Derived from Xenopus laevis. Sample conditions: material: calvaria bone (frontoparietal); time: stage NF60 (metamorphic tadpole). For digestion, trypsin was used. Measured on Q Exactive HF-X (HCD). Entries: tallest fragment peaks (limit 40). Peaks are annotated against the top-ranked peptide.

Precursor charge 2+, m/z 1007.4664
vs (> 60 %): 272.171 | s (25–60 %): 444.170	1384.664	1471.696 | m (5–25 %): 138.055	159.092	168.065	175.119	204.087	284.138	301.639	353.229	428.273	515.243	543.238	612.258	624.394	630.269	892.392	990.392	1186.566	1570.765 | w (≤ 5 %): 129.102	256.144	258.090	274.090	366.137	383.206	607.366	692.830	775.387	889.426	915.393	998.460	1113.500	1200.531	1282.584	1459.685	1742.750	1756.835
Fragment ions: 175.119 -> y1 +R | 272.171 -> y2 +P | 428.273 -> y3 +R | 624.394 -> y5 +PV | 775.387 -> y6 +C(+47.98) | 889.426 -> y7 +N | 1186.566 -> y10 +PAE | 1384.664 -> y12 +PT | 692.830 -> y12^2+ | 1471.696 -> y13 +S | 1570.765 -> y14 +V | 1756.835 -> y15 +W | 258.090 -> b2 +C(+57.02)P | 444.170 -> b3 +W | 543.238 -> b4 +V | 630.269 -> b5 +S | 1742.750 -> b15 | 607.366 -> y5-NH3 | 612.258 -> b5-H2O | 515.243 -> a4 | 998.460 -> precursor-H2O^2+ | 256.144 -> internal PW-CO | 284.138 -> internal PW | 353.229 -> internal PVR | 383.206 -> internal PWV | 159.092 -> imm W
Putative IDs:
* C(+57.02)PWVSPTPAENC(+47.98)PVRPR (good, 90%)
Theoretical neutral mass: 2012.9197 Da | Precursor error: -0.7 ppm | Backbone bonds with an ion: 11 of 16 | Neutral mass: 2012.918 Da | Order taken from the database: C1-P2, P6-T7, P8-E10, P13-V14